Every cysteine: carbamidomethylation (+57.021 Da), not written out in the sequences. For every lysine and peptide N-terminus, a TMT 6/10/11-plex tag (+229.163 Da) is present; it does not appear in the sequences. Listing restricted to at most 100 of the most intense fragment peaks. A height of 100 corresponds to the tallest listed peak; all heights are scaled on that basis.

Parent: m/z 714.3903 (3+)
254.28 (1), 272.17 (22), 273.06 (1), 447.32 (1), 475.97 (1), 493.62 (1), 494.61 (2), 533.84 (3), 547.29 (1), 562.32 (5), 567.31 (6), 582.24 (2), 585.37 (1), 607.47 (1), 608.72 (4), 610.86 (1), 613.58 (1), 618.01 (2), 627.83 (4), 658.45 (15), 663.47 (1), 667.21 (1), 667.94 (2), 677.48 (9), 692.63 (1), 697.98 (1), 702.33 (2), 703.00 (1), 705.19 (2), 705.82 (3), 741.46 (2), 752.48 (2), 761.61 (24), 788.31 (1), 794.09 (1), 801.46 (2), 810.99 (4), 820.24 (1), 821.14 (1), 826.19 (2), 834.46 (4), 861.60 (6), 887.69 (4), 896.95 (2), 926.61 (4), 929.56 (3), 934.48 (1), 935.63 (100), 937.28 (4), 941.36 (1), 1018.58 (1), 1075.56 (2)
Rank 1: VIFLVQHGMVAGWSDPR
Confidence in the match: 99%
PTMs: only the fixed ones
Calculated mass: 2140.1455 Da
Error: +1.7 ppm
Matched intensity: 58%
Cleavages seen: 8 of 16
From protein: glutamine--tRNA ligase (PAPYR_2615, A0ABQ8URK0)
Position in protein: 481-497
Precursor neutral mass: 2140.149 Da
Residues the ladder does not order: V1-I2, F3-Q6, A11-W13, S14-D15, P16-R17
Peak assignments:
- y2, 272.17
- b7^2+, 533.84
- b8^2+, 562.32
- y15^3+, 567.31
- b9^2+, 627.83
- b10^2+, 677.48
- b13^2+, 834.46
- b15-H2O^2+, 926.61
- b6, 929.56
- b15^2+, 935.63

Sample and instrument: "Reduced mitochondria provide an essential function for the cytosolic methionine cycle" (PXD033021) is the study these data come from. Derived from Paratrimastix pyriformis. Sample conditions: material: cells; tmt channels: differential centrifugation subcellular fractions (LOPIT). Digestion protease: trypsin. Peptides were fragmented with CID and the spectra were recorded on Orbitrap Fusion. Low-resolution MS/MS; allow 0.5 m/z on fragment masses.